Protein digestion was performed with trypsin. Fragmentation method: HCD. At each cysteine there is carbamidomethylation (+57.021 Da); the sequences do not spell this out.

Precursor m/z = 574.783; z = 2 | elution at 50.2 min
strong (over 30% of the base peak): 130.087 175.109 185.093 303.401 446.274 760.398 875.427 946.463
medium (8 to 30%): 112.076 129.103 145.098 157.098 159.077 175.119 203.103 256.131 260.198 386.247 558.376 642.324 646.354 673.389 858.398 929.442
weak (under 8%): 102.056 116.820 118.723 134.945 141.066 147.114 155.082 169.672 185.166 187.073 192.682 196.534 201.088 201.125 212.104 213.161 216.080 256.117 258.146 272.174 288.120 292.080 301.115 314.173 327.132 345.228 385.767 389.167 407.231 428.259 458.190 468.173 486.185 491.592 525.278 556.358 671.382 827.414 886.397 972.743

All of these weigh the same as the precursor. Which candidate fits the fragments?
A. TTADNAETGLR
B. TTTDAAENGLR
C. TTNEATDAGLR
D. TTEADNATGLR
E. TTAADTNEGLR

A (TTADNAETGLR).

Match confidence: 99%
Peak identities: 102.056 E immonium | 141.066 internal TG-H2O | 159.077 internal TG | 175.109 a2 | 175.119 y1 | 185.093 b2-H2O | 187.073 internal AD | 201.088 internal AE | 203.103 b2 | 256.131 b3-H2O | 288.120 internal TAD | 301.115 internal ADN | 345.228 y3 | 389.167 b4 | 428.259 y4-H2O | 446.274 y4 | 486.185 b5-NH3 | 646.354 y6 | 760.398 y7 | 858.398 y8-NH3 | 875.427 y8 | 929.442 y9-NH3 | 946.463 y9